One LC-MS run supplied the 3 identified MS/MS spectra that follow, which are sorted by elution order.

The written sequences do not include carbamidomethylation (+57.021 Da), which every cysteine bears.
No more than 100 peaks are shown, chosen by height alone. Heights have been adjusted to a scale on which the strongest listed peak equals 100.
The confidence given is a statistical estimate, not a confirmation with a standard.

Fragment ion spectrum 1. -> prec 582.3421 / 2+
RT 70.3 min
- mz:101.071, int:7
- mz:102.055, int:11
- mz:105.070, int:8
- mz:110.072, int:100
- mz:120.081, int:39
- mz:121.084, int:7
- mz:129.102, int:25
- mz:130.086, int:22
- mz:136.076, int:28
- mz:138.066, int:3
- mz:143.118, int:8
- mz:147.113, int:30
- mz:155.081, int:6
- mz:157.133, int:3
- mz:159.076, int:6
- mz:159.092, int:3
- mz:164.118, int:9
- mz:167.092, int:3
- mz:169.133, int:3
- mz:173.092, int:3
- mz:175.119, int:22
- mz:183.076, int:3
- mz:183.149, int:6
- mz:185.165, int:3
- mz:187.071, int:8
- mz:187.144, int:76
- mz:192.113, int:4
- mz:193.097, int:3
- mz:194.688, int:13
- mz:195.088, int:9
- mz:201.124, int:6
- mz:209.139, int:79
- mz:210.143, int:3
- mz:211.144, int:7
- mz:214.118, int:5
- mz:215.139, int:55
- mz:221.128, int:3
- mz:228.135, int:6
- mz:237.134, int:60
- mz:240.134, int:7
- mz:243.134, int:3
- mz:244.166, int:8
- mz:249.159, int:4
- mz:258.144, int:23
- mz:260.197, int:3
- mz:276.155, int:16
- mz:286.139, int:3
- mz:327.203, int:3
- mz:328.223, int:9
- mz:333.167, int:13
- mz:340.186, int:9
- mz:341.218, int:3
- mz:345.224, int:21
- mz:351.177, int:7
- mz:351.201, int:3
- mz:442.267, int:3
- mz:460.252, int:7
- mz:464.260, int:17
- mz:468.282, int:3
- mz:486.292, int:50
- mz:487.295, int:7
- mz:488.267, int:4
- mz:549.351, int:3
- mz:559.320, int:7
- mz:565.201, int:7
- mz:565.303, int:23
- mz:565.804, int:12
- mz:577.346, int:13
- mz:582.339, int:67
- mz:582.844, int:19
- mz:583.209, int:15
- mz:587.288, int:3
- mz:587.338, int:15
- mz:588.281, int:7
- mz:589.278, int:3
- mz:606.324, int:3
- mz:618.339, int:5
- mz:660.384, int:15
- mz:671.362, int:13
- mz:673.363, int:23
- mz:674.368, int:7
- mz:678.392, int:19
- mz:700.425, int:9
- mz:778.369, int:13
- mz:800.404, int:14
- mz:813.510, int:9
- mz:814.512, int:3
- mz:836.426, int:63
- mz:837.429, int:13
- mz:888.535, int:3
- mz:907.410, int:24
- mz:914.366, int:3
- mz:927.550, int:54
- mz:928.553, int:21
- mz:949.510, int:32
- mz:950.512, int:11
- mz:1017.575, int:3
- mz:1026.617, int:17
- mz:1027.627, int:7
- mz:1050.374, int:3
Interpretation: HVNLITPLEK (prob. 0.99)
Protein: Serum amyloid P-component (APCS, P02743) | Location: 38-47 | Protein's organism: Homo sapiens
Matched peaks: 102.055 = immonium E; 110.072 = immonium H; 129.102 = y1-H2O; 130.086 = y1-NH3; 147.113 = y1; 183.149 = int PL-CO; 187.144 = int IT-CO; 209.139 = a2; 210.143 = a2 13C; 211.144 = int PL; 214.118 = int VN; 215.139 = int IT; 228.135 = int NL; 237.134 = b2; 243.134 = int LE; 258.144 = y2-H2O; 276.155 = y2; 327.203 = int VNL; 328.223 = int LIT; 333.167 = b3-H2O; 340.186 = int PLE; 341.218 = int NLI; 351.177 = b3; 442.267 = int NLIT; 464.260 = b4; 468.282 = y4-H2O; 486.292 = y4; 487.295 = y4 13C; 549.351 = a5; 577.346 = b5; 582.339 = parent++; 582.844 = parent++ 13C; 587.338 = y5; 660.384 = b6-H2O; 678.392 = b6; 700.425 = y6; 813.510 = y7; 814.512 = y7 13C; 888.535 = b8; 927.550 = y8; 928.553 = y8 13C; 1017.575 = b9; 1026.617 = y9; 1027.627 = y9 13C

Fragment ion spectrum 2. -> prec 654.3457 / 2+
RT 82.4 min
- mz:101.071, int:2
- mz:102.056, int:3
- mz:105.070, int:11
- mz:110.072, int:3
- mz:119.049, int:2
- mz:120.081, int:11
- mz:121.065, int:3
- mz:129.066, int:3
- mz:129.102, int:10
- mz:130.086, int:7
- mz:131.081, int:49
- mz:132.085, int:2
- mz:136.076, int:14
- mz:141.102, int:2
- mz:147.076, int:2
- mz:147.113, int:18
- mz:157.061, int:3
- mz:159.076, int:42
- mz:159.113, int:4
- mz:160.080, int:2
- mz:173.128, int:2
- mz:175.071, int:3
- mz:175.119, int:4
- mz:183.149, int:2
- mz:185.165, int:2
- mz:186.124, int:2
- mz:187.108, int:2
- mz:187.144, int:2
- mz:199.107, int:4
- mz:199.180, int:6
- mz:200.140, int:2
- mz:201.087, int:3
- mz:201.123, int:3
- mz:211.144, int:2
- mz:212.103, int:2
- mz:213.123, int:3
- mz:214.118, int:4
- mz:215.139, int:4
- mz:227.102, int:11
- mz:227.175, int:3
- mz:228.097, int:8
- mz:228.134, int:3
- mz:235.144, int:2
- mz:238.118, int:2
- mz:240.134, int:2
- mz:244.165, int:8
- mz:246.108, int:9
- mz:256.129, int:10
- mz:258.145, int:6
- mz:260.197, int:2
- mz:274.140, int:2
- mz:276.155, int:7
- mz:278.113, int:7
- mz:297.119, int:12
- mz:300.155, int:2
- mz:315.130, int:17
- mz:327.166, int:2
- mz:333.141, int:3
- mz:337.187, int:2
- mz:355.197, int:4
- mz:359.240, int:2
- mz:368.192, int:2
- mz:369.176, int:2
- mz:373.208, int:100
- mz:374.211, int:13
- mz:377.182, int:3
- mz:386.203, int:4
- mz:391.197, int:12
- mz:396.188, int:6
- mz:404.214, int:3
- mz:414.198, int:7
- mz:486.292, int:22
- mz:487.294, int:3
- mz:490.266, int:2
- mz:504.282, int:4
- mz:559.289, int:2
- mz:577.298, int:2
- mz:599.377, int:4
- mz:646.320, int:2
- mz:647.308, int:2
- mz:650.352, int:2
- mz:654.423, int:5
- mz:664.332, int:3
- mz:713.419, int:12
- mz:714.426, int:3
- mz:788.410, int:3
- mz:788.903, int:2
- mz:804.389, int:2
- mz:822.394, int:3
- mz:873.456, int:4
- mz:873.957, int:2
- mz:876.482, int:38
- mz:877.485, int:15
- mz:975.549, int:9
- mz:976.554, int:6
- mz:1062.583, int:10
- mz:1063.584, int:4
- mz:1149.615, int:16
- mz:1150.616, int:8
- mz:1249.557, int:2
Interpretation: SASSVYNLLPEK (prob. 0.99)
Protein: Alpha-2-macroglobulin (A2M, P01023) | Location: 614-625 | Protein's organism: Homo sapiens
Matched peaks: 102.056 = immonium E; 129.102 = y1-H2O; 130.086 = y1-NH3; 131.081 = a2; 132.085 = a2 13C; 136.076 = immonium Y; 147.076 = int SS-CO; 147.113 = y1; 157.061 = int SS-H2O; 159.076 = b2; 159.113 = int SV-CO; 160.080 = b2 13C; 175.071 = int SS; 183.149 = int LP-CO; 187.108 = int SV; 199.107 = int PE-CO; 199.180 = int LL-CO; 200.140 = int NL-CO; 211.144 = int LP; 227.102 = int PE; 227.175 = int LL; 228.097 = b3-H2O; 228.134 = int NL; 246.108 = b3; 256.129 = int SSV-H2O; 258.145 = y2-H2O; 274.140 = int SSV; 276.155 = y2; 278.113 = int YN; 315.130 = b4-H2O; 333.141 = b4; 355.197 = y3-H2O; 373.208 = y3; 374.211 = y3 13C; 377.182 = int VYN; 391.197 = int YNL; 414.198 = b5-H2O; 486.292 = y4; 487.294 = y4 13C; 490.266 = int VYNL; 504.282 = int YNLL; 599.377 = y5; 713.419 = y6; 714.426 = y6 13C; 804.389 = b8-H2O; 822.394 = b8; 876.482 = y7; 877.485 = y7 13C; 975.549 = y8; 976.554 = y8 13C; 1062.583 = y9; 1063.584 = y9 13C; 1149.615 = y10; 1150.616 = y10 13C

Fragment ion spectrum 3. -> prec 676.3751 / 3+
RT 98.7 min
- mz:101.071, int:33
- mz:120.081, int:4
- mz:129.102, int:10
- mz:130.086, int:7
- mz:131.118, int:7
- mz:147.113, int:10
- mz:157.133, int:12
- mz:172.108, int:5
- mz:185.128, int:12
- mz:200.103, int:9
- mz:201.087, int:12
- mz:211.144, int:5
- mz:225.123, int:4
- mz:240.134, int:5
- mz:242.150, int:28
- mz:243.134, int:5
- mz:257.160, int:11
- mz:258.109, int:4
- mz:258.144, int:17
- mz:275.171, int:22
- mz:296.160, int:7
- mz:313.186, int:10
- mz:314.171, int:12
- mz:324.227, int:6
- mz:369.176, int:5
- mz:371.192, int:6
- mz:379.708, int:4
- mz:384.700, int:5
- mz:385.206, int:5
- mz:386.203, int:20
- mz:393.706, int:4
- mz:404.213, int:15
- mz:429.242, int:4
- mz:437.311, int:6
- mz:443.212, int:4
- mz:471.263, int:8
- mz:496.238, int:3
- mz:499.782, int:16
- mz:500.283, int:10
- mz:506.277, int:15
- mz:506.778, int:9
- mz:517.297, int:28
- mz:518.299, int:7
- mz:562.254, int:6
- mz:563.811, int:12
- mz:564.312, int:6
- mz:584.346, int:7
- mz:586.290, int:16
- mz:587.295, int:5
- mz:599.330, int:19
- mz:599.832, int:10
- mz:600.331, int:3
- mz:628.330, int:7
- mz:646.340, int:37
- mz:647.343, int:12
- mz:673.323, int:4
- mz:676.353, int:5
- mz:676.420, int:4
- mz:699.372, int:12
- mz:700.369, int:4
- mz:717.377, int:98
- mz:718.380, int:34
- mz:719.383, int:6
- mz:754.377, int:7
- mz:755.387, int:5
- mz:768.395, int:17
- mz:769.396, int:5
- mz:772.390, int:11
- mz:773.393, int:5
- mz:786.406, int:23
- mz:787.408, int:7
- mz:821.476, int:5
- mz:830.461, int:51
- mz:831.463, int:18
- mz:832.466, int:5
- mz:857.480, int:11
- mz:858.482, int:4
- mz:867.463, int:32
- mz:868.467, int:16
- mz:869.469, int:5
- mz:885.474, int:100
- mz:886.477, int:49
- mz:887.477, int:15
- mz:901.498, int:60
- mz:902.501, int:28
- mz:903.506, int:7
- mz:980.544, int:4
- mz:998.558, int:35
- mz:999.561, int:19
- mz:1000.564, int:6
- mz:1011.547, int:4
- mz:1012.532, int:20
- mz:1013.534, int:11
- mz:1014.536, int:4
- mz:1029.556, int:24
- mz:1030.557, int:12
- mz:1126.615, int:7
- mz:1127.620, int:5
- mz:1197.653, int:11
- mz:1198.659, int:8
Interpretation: LPLLM(+15.99)DSVIQALAELEQK (prob. 0.95)
Protein: N-acetylmuramoyl-L-alanine amidase (PGLYRP2, Q96PD5) | Location: 23-40 | Protein's organism: Homo sapiens
Matched peaks: 101.071 = immonium Q; 129.102 = y1-H2O; 130.086 = y1-NH3; 147.113 = y1; 157.133 = int AL-CO; 172.108 = int QA-CO; 185.128 = int AL; 200.103 = int QA; 201.087 = int AE; 211.144 = b2; 225.123 = int EL-H2O; 242.150 = int IQ; 243.134 = int EL; 257.160 = y2-H2O; 258.109 = int EQ; 258.144 = y2-NH3; 275.171 = y2; 296.160 = int LAE-H2O; 313.186 = int IQA; 314.171 = int LAE; 324.227 = b3; 371.192 = int LEQ; 385.206 = int ALAE; 386.203 = y3-H2O; 404.213 = y3; 437.311 = b4; 443.212 = int AELE; 471.263 = int PLLM(+15.99); 506.277 = y9-H2O++; 506.778 = y9-H2O++ 13C; 517.297 = y4; 518.299 = y4 13C; 584.346 = b5; 586.290 = int PLLM(+15.99)D; 587.295 = int PLLM(+15.99)D 13C; 628.330 = y5-H2O; 646.340 = y5; 647.343 = y5 13C; 673.323 = int PLLM(+15.99)DS; 699.372 = b6; 717.377 = y6; 718.380 = y6 13C; 719.383 = y6 13C2; 768.395 = b7-H2O; 769.396 = b7-H2O 13C; 786.406 = b7; 787.408 = b7 13C; 821.476 = b8-CH4SO; 830.461 = y7; 831.463 = y7 13C; 832.466 = y7 13C2; 857.480 = a8; 858.482 = a8 13C; 867.463 = b8-H2O; 868.467 = b8-H2O 13C; 869.469 = b8-H2O 13C2; 885.474 = b8; 886.477 = b8 13C; 887.477 = b8 13C2; 901.498 = y8; 902.501 = y8 13C; 903.506 = y8 13C2; 980.544 = b9-H2O; 998.558 = b9; 999.561 = b9 13C; 1000.564 = b9 13C2; 1011.547 = y9-H2O; 1012.532 = y9-NH3; 1013.534 = y9-NH3 13C; 1014.536 = y9-NH3 13C2; 1029.556 = y9; 1030.557 = y9 13C; 1126.615 = b10; 1127.620 = b10 13C; 1197.653 = b11; 1198.659 = b11 13C

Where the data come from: In terms of species, the sample is from Homo sapiens. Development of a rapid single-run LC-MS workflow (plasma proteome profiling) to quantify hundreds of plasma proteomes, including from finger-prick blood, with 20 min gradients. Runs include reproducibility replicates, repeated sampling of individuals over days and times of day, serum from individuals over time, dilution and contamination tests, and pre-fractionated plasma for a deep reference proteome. Conditions of this sample: extract: depleted plasma, basic reversed-phase peptide fraction; fraction: 8. Acquired with HCD fragmentation.